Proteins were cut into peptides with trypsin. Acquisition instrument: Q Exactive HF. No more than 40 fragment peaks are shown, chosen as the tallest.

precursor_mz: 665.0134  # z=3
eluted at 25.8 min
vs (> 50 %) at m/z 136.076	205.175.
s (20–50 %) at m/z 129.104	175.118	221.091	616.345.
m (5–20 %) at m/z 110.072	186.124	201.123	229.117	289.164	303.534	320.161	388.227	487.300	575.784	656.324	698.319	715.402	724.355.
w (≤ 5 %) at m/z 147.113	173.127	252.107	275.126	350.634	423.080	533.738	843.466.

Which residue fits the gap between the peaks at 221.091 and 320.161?
The gap equals 99.070 and corresponds to valine (V), which has a residue mass of 99.068.

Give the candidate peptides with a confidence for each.
YGVILHHNTDQVEVVGGR - high

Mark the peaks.
imm(H): 110.07
imm(Y): 136.08
y1: 175.12
internal VE-28: 201.12
b2: 221.09
internal VE: 229.12
internal HN: 252.11
internal HH: 275.13
y3: 289.16
b3: 320.16
y4: 388.23
y5: 487.30
b10(2+): 575.78
y6: 616.35
y7: 715.40
y13(2+): 724.36
y8: 843.47

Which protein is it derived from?
S-adenosylmethionine synthase (mat, Q8TZW1), residues 54 to 71.

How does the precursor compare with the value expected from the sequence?
The calculated m/z is 665.0132, so the error is +0.3 ppm.